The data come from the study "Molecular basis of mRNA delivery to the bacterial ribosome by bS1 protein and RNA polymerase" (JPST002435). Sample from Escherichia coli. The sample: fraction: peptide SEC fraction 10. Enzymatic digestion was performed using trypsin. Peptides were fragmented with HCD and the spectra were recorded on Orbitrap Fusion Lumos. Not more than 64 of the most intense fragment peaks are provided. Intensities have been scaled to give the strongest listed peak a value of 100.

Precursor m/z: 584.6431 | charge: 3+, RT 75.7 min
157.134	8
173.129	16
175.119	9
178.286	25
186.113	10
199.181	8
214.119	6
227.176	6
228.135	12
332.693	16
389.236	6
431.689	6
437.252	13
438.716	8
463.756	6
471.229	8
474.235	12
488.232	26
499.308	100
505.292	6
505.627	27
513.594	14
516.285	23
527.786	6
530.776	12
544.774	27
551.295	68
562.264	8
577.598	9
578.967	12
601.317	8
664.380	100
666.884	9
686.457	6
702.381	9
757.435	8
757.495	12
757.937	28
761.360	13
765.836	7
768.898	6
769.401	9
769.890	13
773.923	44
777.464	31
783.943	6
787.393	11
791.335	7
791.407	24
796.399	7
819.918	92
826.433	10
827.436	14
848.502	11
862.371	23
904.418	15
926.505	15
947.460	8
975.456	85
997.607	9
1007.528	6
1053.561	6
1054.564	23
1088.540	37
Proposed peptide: IGGDRFDE[+14.0157]AIINYVR (prob. 0.85)
Modified residues: methylation on E8
Calculated monoisotopic mass: 1750.9002 Da
Error: +4.1 ppm
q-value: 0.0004
Species: Escherichia coli
Stretches of unproven order: D4-D7, Y13-V14
Fragment annotation:
157.134	8 "?"
173.129	16 "?"
175.119	9 "y1"
178.286	25 "?"
186.113	10 "?"
199.181	8 "int(II-CO)"
214.119	6 "?"
227.176	6 "int(II)"
228.135	12 "b3"
332.693	16 "y5(2+)"
389.236	6 "y6(2+)"
431.689	6 "?"
437.252	13 "y3"
438.716	8 "?"
463.756	6 "?"
471.229	8 "?"
474.235	12 "?"
488.232	26 "b9(2+)"
499.308	100 "?"
505.292	6 "?"
505.627	27 "?"
513.594	14 "?"
516.285	23 "?"
527.786	6 "?"
530.776	12 "?"
544.774	27 "b10(2+)"
551.295	68 "y4"
562.264	8 "int(RFDE[+14.0157])"
577.598	9 "?"
578.967	12 "parent-NH3(3+)"
601.317	8 "b11(2+)"
664.380	100 "y5"
666.884	9 "?"
686.457	6 "?"
702.381	9 "?"
757.435	8 "?"
757.495	12 "?"
757.937	28 "?"
761.360	13 "b7"
765.836	7 "?"
768.898	6 "?"
769.401	9 "?"
769.890	13 "?"
773.923	44 "?"
777.464	31 "y6"
783.943	6 "?"
787.393	11 "?"
791.335	7 "?"
791.407	24 "y13(2+)"
796.399	7 "?"
819.918	92 "y14(2+)"
826.433	10 "?"
827.436	14 "?"
848.502	11 "y7"
862.371	23 "?"
904.418	15 "b8"
926.505	15 "?"
947.460	8 "a9"
975.456	85 "b9"
997.607	9 "?"
1007.528	6 "?"
1053.561	6 "?"
1054.564	23 "?"
1088.540	37 "b10"